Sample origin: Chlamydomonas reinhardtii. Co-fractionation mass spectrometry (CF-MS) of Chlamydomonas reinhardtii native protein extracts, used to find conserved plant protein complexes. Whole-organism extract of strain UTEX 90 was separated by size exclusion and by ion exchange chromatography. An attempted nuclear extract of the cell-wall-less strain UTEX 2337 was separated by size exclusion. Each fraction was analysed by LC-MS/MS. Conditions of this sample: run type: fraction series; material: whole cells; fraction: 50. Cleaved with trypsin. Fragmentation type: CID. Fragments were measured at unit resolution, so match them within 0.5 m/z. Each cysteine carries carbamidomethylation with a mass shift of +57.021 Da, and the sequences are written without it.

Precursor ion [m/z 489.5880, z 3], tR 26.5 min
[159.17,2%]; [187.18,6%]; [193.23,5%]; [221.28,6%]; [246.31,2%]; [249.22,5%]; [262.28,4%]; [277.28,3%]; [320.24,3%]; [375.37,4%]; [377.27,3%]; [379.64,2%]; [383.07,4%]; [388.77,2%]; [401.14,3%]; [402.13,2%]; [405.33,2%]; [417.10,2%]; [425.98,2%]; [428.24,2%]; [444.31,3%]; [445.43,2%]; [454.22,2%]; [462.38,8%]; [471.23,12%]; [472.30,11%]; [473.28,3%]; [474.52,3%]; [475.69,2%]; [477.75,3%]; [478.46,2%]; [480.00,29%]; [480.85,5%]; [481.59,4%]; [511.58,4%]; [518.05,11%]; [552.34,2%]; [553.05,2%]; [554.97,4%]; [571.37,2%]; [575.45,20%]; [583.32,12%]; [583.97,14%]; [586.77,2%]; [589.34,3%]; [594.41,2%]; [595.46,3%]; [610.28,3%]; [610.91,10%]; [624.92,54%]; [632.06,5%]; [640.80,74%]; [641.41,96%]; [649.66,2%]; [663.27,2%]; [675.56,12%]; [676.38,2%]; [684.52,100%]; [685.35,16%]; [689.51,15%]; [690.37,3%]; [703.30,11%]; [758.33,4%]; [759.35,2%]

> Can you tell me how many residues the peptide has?
Residue count: 15.

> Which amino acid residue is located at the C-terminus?
K, that is, lysine.

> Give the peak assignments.
159.17 a2, 471.23 y5-H2O, 554.97 y11^2, 583.32 y12^2, 640.80 y13^2, 675.56 y14-H2O^2, 684.52 y14^2, 703.30 b8

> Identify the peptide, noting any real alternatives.
VSDGSAGEFKLTAGK [confident, 99%]